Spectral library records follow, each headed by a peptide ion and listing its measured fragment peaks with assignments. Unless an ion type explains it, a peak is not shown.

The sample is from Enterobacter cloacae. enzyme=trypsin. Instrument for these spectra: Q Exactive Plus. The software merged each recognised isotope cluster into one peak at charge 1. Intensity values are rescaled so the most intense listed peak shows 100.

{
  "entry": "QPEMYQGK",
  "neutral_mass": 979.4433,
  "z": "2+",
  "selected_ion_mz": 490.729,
  "ms2": {"70.066": [44, "imm P"],"84.045": [28, "imm E-H2O"],"84.082": [70, "imm K-NH3"],"101.072": [22, "a1"],"102.056": [58, "imm E"],"129.103": [80, "y1-H2O"],"130.087": [28, "y1-NH3"],"136.076": [40, "imm Y"],"147.113": [69, "y1"],"186.125": [26, "y2-H2O"],"204.135": [89, "y2"],"208.109": [39, "b2-H2O"],"209.092": [64, "b2-NH3"],"261.091": [9, "int(EM)"],"292.130": [15, "int(YQ)"],"314.183": [17, "y3-H2O"],"315.167": [42, "y3-NH3"],"327.167": [14, "a3"],"332.193": [32, "y3"],"338.135": [100, "b3-NH3"],"468.195": [13, "b4-H2O"],"495.258": [63, "y4"],"626.299": [30, "y5"],"631.256": [27, "b5-H2O"],"737.330": [33, "y6-H2O"],"755.341": [38, "y6"],"759.314": [22, "b6-H2O"],"816.338": [11, "b7-H2O"],"834.348": [9, "b7"],"852.392": [12, "y7"]}
}
Reliability: 99%

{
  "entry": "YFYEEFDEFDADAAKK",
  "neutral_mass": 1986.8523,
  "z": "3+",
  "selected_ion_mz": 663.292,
  "ms2": {"147.113": [8, "y1"],"245.077": [8, "int(DE)"],"258.108": [6, "int(ADA)"],"263.103": [12, "int(FD)"],"265.118": [28, "int(YE-CO)"],"275.208": [10, "y2"],"283.144": [100, "a2"],"293.113": [33, "int(YE)"],"311.139": [30, "b2"],"346.245": [7, "y3"],"374.135": [8, "int(EFD-H2O)"],"392.145": [8, "int(EFD)"],"417.282": [15, "y4"],"422.156": [18, "int(YEE)"],"532.309": [9, "y5"],"569.223": [7, "int(FYEE)"],"603.346": [25, "y6"],"718.374": [38, "y7"],"865.441": [37, "y8"],"976.474": [4, "y9-H2O"],"994.492": [20, "y9"],"1109.511": [33, "y10"],"1256.580": [38, "y11"],"1367.610": [11, "y12-H2O"],"1385.623": [28, "y12"],"1496.653": [9, "y13-H2O"],"1514.665": [14, "y13"],"1677.732": [15, "y14"]}
}
Reliability: 99%

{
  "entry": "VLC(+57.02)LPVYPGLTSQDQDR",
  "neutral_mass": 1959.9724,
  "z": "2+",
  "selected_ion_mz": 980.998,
  "ms2": {"274.122": [3, "int(LC(+57.02))"],"360.192": [5, "int(PVY)"],"373.192": [29, "b3"],"387.206": [3, "int(LC(+57.02)L)"],"418.207": [2, "y3"],"456.248": [2, "int(PGLTS)"],"486.276": [6, "b4"],"583.330": [2, "b5"],"794.906": [3, "y14 2+"],"845.466": [3, "b7"],"849.382": [3, "y7"],"1019.485": [2, "y9"],"1116.529": [51, "y10"],"1279.598": [23, "y11"],"1378.659": [2, "y12"],"1475.713": [100, "y13"],"1588.804": [3, "y14"]}
}
Reliability: 99%

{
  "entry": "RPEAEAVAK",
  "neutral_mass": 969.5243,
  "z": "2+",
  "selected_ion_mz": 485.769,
  "ms2": {"70.066": [21, "imm P"],"72.082": [44, "imm V"],"84.045": [20, "imm E-H2O"],"84.082": [100, "imm K-NH3"],"101.108": [8, "imm K"],"102.056": [9, "imm E"],"112.088": [6, "imm R-NH3"],"129.103": [86, "y1-H2O"],"130.087": [37, "y1-NH3"],"147.113": [62, "y1"],"200.140": [5, "y2-H2O"],"201.124": [15, "y2-NH3"],"218.150": [28, "y2"],"317.220": [9, "y3"],"355.208": [11, "a3"],"583.281": [19, "b5"],"654.324": [37, "b6"],"725.395": [22, "a7"],"753.393": [41, "b7"],"796.434": [11, "a8"],"824.431": [20, "b8"]}
}
Reliability: 95%

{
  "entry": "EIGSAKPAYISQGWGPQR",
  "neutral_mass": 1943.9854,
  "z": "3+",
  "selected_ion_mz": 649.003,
  "ms2": {"136.076": [29, "imm Y"],"159.092": [13, "imm W"],"169.097": [5, "int(PA)"],"175.119": [17, "y1"],"200.139": [11, "int(AK)"],"215.139": [51, "a2"],"216.097": [8, "int(SQ)"],"225.123": [9, "b2-H2O"],"243.134": [7, "b2"],"273.120": [10, "int(SQG)"],"332.161": [11, "int(PAY)"],"383.205": [4, "y3-NH3"],"400.230": [14, "y3"],"445.245": [6, "int(PAYI)"],"457.253": [63, "y4"],"460.256": [14, "int(KPAY)"],"683.332": [4, "y6-NH3"],"700.353": [100, "y6"],"736.401": [21, "b8-H2O"],"811.387": [14, "y7-NH3"],"828.412": [34, "y7"],"898.424": [9, "y8-NH3"],"899.461": [33, "b9-H2O"],"915.445": [78, "y8"],"917.471": [29, "b9"],"1028.529": [6, "y9"],"1099.581": [4, "b11-H2O"],"1191.597": [4, "y10"],"1284.656": [28, "b13-H2O"],"1359.683": [53, "y12"],"1702.870": [16, "y16"]}
}
Reliability: 99%